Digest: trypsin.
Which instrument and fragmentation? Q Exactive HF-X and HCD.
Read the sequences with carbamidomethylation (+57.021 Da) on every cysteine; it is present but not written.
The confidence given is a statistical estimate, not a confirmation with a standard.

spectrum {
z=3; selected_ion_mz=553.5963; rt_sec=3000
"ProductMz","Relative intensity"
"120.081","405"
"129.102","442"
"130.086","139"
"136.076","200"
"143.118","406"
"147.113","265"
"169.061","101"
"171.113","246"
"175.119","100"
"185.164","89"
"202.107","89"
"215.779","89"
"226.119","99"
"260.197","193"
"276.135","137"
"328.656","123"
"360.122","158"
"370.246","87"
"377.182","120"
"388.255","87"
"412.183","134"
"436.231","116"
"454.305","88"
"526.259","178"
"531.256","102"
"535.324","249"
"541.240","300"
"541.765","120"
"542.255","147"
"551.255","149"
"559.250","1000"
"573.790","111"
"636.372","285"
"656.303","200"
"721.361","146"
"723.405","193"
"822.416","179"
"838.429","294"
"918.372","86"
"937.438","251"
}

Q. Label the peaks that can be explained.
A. 120.08 = immonium F, 129.10 = y1-H2O+, 130.09 = y1-NH3+, 147.11 = y1+, 169.06 = b2-H2O+, 260.20 = y2+, 276.14 = internal FQ, 328.66 = b6-H2O++, 360.12 = internal PM(+15.99)D, 370.25 = y3-H2O+, 377.18 = internal TFQ, 388.26 = y3+, 412.18 = b4-H2O+, 535.32 = y4+, 541.77 = y9++, 559.25 = b5-H2O+, 636.37 = y5+, 656.30 = b6-H2O+, 723.41 = y6+, 838.43 = y7+, 918.37 = b8-H2O+

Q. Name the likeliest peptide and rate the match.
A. EGDKFPM(+15.99)DSTFQIK
Posterior probability: 99%
Not ruled out: n/a